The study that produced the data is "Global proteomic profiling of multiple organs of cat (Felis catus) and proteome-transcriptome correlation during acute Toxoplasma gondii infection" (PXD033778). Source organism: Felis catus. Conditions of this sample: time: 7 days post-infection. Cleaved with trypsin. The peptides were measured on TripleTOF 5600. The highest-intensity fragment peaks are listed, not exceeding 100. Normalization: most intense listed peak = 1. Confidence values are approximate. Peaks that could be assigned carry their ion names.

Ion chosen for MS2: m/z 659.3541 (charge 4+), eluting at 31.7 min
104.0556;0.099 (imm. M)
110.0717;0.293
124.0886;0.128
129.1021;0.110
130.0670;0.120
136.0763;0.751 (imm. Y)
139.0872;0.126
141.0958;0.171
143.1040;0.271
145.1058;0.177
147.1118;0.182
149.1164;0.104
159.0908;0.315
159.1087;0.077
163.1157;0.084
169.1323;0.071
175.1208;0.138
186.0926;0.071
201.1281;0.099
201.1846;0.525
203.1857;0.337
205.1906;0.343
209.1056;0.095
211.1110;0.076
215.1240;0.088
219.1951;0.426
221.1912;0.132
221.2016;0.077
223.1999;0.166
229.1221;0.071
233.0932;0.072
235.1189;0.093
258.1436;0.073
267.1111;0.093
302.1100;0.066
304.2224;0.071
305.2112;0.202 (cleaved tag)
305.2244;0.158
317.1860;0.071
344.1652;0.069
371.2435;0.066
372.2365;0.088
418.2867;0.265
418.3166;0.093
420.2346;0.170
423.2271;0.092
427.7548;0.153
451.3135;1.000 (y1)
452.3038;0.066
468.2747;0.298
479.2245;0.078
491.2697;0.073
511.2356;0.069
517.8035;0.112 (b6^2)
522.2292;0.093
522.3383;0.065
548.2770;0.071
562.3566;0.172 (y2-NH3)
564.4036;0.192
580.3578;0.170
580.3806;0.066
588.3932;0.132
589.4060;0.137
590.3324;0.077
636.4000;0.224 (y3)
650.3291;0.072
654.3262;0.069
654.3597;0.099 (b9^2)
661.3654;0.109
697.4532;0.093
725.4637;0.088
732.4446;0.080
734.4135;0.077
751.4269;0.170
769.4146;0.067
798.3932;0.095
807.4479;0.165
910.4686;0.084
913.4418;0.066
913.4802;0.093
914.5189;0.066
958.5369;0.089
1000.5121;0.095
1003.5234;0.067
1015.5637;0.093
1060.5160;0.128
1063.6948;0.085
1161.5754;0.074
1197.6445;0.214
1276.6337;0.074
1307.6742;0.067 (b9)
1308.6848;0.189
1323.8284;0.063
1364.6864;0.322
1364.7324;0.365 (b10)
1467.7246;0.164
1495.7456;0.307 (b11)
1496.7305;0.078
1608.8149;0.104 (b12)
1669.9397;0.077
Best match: (itraq8)-ITFRPDSADGMLLYNGQK(itraq8) (confidence 90%)
Formula: C103[13C]14H188N30[15N]2O34S
Monoisotopic mass: 2633.4097 Da
Bond coverage: 7 of 17
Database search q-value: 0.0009
Protein's organism: Felis catus
Observed mass: 2633.387 Da